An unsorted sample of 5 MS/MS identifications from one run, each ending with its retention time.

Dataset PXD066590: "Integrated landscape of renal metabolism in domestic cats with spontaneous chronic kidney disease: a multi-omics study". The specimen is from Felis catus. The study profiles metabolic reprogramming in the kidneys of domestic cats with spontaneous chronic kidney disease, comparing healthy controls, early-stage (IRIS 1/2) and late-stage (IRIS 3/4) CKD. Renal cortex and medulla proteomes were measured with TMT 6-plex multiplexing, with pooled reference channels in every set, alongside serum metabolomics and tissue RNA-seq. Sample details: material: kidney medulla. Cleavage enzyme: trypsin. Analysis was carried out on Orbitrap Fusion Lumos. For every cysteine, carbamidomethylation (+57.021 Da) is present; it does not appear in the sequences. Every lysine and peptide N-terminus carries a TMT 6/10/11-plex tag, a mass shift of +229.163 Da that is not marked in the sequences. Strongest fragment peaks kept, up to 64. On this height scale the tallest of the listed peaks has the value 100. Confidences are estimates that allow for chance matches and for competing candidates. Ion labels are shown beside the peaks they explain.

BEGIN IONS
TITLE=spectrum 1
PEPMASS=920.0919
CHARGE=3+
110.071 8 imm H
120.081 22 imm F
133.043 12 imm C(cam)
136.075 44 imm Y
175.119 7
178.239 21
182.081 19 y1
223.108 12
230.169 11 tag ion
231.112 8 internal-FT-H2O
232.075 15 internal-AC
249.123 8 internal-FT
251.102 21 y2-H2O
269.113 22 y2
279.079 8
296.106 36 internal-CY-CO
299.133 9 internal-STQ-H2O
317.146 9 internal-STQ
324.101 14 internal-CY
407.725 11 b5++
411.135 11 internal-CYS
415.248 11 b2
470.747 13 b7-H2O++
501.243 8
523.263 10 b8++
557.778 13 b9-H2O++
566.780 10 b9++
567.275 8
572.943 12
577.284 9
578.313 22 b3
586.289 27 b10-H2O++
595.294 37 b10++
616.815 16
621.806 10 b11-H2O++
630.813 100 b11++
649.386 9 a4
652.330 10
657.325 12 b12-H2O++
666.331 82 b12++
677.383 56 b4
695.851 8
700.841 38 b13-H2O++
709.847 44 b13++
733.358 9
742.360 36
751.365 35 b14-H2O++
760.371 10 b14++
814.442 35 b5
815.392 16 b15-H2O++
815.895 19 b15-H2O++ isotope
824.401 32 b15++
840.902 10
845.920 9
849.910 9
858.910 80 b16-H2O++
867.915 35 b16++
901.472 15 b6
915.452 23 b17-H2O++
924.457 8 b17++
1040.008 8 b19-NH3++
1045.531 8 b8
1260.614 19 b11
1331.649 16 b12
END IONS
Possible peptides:
1) GQYVHSGSSGAASTQSLFTACYSY - 0.99
Elution time: 108.8 minutes

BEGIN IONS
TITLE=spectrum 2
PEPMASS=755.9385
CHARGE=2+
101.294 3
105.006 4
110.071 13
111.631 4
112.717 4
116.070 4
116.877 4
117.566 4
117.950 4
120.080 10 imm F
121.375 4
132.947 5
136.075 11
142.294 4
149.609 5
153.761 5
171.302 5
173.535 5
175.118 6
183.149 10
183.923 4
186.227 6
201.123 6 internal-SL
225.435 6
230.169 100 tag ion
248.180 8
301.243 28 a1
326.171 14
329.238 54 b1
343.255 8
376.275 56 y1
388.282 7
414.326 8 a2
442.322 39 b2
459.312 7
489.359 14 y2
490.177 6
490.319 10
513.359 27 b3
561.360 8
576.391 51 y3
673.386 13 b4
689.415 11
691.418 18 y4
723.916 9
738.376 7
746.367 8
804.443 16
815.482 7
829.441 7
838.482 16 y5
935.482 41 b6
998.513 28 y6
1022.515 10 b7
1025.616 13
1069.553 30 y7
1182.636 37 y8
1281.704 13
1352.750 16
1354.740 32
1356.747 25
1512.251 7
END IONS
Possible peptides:
1) VIACFDSLK - 0.99
Elution time: 120.1 minutes

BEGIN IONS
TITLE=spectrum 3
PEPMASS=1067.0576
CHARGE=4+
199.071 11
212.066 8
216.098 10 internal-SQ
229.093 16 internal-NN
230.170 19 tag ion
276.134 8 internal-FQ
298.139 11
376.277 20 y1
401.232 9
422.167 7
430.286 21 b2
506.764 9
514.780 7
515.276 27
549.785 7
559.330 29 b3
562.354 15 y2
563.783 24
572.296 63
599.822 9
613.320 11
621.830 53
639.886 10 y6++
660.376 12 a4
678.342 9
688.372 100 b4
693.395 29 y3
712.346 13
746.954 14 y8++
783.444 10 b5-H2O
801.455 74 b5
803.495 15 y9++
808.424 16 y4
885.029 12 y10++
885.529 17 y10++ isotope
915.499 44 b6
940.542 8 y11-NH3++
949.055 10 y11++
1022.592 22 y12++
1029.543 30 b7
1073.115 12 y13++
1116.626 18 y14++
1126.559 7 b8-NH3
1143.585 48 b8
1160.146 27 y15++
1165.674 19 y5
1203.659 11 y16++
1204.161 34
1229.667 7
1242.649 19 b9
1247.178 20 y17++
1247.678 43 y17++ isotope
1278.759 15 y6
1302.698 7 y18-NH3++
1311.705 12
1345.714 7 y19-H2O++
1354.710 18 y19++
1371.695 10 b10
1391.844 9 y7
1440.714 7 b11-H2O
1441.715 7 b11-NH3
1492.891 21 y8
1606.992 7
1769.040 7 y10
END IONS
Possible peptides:
1) SIEELNNNVESVSQSSSSTFQYITLLKDMWK - 0.99
Elution time: 157.9 minutes

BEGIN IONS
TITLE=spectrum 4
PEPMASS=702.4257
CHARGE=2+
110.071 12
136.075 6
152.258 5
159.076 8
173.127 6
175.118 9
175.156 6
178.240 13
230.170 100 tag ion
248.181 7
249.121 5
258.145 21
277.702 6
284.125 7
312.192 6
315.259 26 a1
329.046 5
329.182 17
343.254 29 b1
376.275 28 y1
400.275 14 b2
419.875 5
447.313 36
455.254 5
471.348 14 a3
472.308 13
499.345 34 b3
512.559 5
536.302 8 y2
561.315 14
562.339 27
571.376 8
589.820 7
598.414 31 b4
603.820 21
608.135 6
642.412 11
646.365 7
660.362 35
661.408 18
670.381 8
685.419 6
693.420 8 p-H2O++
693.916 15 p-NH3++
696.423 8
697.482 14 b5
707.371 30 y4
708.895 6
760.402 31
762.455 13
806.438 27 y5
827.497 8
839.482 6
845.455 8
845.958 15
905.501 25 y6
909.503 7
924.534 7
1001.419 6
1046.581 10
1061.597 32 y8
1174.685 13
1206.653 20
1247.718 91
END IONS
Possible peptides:
1) IGVVVGNCK - 0.99
Elution time: 63.1 minutes

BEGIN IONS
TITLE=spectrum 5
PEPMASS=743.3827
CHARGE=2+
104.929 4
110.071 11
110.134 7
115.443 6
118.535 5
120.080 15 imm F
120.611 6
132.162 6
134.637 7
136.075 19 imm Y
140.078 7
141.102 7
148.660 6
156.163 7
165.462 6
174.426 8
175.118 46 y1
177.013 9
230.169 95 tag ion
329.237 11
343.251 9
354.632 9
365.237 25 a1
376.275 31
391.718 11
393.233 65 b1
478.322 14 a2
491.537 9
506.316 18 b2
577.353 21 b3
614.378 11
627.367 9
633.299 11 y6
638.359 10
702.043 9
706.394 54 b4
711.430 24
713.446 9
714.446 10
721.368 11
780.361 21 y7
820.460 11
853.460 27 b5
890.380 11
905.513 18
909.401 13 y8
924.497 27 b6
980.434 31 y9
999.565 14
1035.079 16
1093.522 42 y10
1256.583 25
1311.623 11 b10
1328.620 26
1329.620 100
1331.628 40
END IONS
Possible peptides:
1) YLAEFATGNDR - 0.99
Elution time: 83.4 minutes